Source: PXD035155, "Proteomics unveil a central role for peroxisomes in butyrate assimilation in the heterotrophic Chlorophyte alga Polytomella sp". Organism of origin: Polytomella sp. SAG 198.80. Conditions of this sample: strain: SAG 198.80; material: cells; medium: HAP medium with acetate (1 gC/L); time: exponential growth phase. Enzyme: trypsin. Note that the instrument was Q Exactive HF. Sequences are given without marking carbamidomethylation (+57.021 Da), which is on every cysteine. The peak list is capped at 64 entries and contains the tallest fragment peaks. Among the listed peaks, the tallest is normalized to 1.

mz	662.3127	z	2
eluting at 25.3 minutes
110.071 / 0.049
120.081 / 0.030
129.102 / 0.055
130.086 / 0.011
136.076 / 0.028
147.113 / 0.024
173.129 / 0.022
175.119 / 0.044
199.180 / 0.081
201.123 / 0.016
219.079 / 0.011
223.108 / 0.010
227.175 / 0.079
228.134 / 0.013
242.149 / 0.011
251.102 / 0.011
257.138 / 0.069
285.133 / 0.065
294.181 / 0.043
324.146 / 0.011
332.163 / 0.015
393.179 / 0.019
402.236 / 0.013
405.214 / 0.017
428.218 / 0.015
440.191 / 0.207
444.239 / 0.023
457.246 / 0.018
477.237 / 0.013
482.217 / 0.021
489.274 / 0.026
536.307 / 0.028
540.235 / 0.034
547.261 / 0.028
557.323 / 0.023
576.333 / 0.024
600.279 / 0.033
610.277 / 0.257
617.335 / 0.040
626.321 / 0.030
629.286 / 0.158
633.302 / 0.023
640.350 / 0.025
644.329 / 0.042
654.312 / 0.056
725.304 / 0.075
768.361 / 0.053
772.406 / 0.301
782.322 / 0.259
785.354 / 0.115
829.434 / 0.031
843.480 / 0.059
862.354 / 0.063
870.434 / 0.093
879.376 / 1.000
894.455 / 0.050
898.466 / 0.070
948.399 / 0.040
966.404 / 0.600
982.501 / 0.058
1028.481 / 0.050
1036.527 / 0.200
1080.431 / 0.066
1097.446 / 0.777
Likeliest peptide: LLMSPGDQCFR
Est. probability: 99%
Modified residues: only the fixed ones
Mass error: -0.2 ppm
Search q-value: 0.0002
From protein: 40S ribosomal protein S6 (PPAR00522_LOCUS1364, A0A7S0UK36)
Position in protein: 75-85
Matched peaks: [(120.08, "immonium F"), (175.12, "y1"), (199.18, "a2"), (219.08, "int. MS"), (227.18, "b2"), (332.16, "int. LMS"), (440.19, "y7^2"), (482.22, "y3"), (610.28, "y4"), (725.30, "y5"), (782.32, "y6"), (862.35, "y7-NH3"), (879.38, "y7"), (948.40, "y8-H2O"), (966.40, "y8"), (1080.43, "y9-NH3"), (1097.45, "y9")]
Apparently also in the isolation window: HFSVEGQLEFK (2+, m/z 660.83): y1 147.11, b2 285.13, y2 294.18, y4 536.31, b5 600.28, b7 785.35, y9 1036.53